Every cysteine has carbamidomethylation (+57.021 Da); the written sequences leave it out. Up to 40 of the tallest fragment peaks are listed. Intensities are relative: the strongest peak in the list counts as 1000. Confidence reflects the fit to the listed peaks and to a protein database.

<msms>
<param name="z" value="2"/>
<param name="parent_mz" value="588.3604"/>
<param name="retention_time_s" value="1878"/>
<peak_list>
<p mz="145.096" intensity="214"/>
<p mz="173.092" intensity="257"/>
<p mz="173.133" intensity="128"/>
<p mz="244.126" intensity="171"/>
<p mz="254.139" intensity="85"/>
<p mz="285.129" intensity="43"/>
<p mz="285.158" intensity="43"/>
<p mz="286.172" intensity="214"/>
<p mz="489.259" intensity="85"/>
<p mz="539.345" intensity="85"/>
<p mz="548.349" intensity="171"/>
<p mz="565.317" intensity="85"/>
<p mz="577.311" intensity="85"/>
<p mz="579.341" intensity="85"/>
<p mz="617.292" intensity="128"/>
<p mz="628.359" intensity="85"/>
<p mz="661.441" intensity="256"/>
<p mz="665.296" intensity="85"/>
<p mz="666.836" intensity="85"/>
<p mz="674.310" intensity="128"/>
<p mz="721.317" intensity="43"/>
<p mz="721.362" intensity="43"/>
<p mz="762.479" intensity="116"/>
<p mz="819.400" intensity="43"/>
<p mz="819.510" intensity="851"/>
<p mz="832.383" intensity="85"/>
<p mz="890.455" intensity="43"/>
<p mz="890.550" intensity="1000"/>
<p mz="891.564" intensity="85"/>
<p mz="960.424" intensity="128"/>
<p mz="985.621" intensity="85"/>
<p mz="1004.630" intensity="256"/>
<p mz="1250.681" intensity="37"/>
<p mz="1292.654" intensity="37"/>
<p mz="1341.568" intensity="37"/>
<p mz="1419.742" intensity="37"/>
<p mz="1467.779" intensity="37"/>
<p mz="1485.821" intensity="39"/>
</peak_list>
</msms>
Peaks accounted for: 548.349 y4; 661.441 y5; 762.479 y6; 819.510 y7; 890.550 y8; 173.092 b2; 286.172 b3; 628.359 b7; 985.621 y9-H2O; 145.096 a2; 579.341 p-H2O²⁺
Ranking:
1. TALAGTLLFIR	firm
Modified residues: none
Molecular formula: C55H94N14O14
Matched intensity: 60%
Backbone bonds with an ion: 6 of 10
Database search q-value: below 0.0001

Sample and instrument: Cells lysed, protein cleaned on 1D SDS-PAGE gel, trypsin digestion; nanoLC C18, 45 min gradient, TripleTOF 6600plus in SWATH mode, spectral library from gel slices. Conditions of this sample: organism: Schwanniomyces etchellsii; strain: CECT 11406; material: yeast cells. The sample was digested using trypsin. MS instrument: TripleTOF 6600+.